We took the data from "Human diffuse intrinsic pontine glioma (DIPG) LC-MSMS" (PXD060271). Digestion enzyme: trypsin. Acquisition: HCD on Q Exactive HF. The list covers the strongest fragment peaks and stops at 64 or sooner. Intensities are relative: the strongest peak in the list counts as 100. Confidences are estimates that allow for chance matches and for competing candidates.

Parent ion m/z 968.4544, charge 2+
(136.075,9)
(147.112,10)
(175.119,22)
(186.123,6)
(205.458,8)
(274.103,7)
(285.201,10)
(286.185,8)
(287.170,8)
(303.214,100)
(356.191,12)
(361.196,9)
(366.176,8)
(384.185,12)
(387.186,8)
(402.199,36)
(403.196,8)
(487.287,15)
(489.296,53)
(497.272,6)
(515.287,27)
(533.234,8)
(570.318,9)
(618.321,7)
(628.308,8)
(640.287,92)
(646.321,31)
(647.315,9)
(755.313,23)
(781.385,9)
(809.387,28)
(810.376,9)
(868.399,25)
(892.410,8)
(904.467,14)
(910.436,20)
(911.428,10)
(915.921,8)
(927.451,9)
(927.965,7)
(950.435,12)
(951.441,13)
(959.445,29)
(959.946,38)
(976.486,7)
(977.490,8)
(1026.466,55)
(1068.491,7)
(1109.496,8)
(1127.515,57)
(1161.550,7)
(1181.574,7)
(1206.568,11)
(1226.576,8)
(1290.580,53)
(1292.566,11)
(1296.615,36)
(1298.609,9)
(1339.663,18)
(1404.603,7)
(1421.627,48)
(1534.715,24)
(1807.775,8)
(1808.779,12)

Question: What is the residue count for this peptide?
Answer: Peptide length = 16 residues.

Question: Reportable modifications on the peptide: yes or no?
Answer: Yes. Present: trioxidation on C13.

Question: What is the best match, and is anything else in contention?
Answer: KGTDIMYTGTLDC(+47.98)WRK
How sure: 90%

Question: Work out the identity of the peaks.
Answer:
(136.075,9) imm Y
(147.112,10) y1
(175.119,22) ?
(186.123,6) b2
(205.458,8) ?
(274.103,7) int(GTD)
(285.201,10) y2-H2O
(286.185,8) y2-NH3
(287.170,8) b3
(303.214,100) y2
(356.191,12) ?
(361.196,9) ?
(366.176,8) ?
(384.185,12) b4-H2O
(387.186,8) int(GTDI)
(402.199,36) b4
(403.196,8) ?
(487.287,15) a5
(489.296,53) y3
(497.272,6) b5-H2O
(515.287,27) b5
(533.234,8) ?
(570.318,9) ?
(618.321,7) ?
(628.308,8) b6-H2O
(640.287,92) y4
(646.321,31) b6
(647.315,9) ?
(755.313,23) y5
(781.385,9) ?
(809.387,28) b7
(810.376,9) ?
(868.399,25) y6
(892.410,8) ?
(904.467,14) ?
(910.436,20) b8
(911.428,10) ?
(915.921,8) ?
(927.451,9) ?
(927.965,7) ?
(950.435,12) b9-NH3
(951.441,13) y7-H2O
(959.445,29) prec-H2O++
(959.946,38) prec-NH3++
(976.486,7) ?
(977.490,8) ?
(1026.466,55) y8
(1068.491,7) b10
(1109.496,8) y9-H2O
(1127.515,57) y9
(1161.550,7) ?
(1181.574,7) b11
(1206.568,11) ?
(1226.576,8) ?
(1290.580,53) y10
(1292.566,11) ?
(1296.615,36) b12
(1298.609,9) ?
(1339.663,18) ?
(1404.603,7) y11-NH3
(1421.627,48) y11
(1534.715,24) y12
(1807.775,8) y15
(1808.779,12) y15 13C

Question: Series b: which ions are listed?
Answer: b2, b3, b4, b5, b6, b7, b8, b10, b11 and b12.

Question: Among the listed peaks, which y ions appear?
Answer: y1, y2, y3, y4, y5, y6, y8, y9, y10, y11, y12 and y15.

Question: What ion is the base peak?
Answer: For m/z 303.214, the assignment is y2: the last 2 residues (RK), charge 1+.